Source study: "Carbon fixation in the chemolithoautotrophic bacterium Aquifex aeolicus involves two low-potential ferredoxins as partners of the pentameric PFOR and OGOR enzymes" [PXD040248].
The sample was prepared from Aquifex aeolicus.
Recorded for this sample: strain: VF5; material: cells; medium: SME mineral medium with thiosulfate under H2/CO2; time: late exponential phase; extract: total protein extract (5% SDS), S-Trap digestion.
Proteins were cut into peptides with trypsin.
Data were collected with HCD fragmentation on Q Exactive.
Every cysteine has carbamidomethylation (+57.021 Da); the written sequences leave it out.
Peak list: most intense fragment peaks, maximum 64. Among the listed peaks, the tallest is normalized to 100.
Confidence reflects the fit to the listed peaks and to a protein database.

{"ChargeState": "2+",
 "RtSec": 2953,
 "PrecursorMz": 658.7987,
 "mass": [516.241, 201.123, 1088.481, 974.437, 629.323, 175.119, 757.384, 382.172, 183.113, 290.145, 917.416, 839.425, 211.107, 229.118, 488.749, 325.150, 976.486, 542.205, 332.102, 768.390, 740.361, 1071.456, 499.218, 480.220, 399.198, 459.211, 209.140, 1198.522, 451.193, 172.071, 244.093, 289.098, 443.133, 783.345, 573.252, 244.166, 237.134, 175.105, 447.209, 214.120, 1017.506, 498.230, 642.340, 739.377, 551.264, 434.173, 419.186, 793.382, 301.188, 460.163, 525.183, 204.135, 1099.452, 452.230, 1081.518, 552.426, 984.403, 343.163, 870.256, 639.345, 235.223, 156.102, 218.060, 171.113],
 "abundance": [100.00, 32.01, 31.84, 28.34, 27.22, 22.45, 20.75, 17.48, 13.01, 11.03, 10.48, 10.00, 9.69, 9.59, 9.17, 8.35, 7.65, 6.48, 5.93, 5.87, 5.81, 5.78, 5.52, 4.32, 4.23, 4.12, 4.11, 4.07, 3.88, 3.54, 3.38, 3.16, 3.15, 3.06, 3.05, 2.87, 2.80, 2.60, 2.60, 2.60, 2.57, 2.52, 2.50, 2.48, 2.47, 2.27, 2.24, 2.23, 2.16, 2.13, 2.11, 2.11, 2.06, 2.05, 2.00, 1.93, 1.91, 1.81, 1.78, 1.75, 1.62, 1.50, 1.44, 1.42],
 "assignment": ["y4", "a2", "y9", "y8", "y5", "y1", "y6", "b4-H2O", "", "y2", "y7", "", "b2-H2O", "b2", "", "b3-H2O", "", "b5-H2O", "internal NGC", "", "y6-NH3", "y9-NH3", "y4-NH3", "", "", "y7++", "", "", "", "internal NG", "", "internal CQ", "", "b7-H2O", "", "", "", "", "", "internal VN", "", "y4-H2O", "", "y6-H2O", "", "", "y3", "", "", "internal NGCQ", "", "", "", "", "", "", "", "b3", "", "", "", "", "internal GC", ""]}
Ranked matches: {"EVNGCQLPEDR": 0.99}
Chemical formula: C52H85N17O21S | Precursor error: +0.1 ppm | Bonds covered: 9 of 10 | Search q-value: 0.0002 | Protein: Glycine cleavage system H protein 5 (gcvH5, O66720) | Position in protein: 3-13 | Protein's organism: Aquifex aeolicus | Peptide ends: one end was not made by the enzyme